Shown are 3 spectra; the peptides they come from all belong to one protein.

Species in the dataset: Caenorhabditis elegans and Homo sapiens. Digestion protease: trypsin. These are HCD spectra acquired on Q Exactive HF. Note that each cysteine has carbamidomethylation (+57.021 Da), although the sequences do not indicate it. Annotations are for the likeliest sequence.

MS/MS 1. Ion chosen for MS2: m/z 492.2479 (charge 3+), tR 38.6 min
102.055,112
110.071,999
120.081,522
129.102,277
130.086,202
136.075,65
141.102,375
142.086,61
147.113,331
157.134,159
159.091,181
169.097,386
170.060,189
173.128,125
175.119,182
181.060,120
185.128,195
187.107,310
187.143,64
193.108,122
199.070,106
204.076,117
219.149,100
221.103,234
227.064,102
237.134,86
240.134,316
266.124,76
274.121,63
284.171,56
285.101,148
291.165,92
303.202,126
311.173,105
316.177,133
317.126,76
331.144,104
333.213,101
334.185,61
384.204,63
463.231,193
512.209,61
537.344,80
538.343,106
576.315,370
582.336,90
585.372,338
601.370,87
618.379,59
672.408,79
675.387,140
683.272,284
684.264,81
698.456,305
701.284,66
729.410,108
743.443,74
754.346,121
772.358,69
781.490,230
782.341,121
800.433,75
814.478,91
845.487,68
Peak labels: 147.113: y1 +K, 303.202: y3 +GV, 463.231: y4 +C, 576.315: y5 +L, 675.387: y6 +V, 701.284: b6, 129.102: y1-H2O, 130.086: y1-NH3, 227.064: b2-H2O, 512.209: b4-H2O, 683.272: b6-H2O, 684.264: b6-NH3, 782.341: b7-H2O, 102.055: a1, 317.126: CGV internal, 331.144: LCG internal
Peptide candidates: {"EDERGNVVLCGVK": 0.99}

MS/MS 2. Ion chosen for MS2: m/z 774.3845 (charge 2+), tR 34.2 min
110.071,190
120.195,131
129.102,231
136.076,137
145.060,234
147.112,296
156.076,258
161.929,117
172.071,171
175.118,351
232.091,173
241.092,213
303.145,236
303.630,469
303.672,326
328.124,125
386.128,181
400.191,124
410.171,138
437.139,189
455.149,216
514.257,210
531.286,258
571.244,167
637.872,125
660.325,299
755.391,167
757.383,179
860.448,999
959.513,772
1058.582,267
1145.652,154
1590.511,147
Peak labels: 147.112: y1 +K, 531.286: y4 +QQQ, 660.325: y5 +E, 860.448: y7 +SL, 959.513: y8 +V, 1058.582: y9 +V, 145.060: b2 +SG, 232.091: b3 +S, 129.102: y1-H2O, 514.257: y4-NH3, 328.124: b4-H2O, 386.128: b5-NH3, 571.244: b7-H2O, 172.071: NG internal
Peptide candidates: {"SGSNGSVVSLEQQQK": 0.99}

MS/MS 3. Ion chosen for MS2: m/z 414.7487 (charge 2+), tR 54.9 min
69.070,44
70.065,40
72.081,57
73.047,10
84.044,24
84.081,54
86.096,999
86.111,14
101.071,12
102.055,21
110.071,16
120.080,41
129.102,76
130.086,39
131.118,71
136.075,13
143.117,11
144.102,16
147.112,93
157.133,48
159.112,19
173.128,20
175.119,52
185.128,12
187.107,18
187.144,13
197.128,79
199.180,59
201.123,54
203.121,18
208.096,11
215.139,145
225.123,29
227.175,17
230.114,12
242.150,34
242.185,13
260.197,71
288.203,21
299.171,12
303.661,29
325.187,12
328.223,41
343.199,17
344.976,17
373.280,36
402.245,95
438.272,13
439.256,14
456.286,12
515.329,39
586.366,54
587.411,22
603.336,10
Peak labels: 175.119: y1 +R, 288.203: y2 +I, 402.245: y3 +N, 515.329: y4 +I, 586.366: y5 +A, 225.123: b2-H2O, 102.055: a1, 215.139: a2, 157.133: LA-CO internal, 185.128: LA internal, 299.171: AIN internal, 84.044: Imm-E-H2O, 86.096: Imm-L/I
Peptide candidates: {"ELAINIR": 0.98}

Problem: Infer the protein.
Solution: Kinesin-like protein KIF7 (KIF7, Q2M1P5, Homo sapiens).

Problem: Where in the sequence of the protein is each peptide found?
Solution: EDERGNVVLCGVK (170-182), ELAINIR (712-718), SGSNGSVVSLEQQQK (893-907).

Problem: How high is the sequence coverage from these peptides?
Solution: They cover 35 of 1343 residues (3%).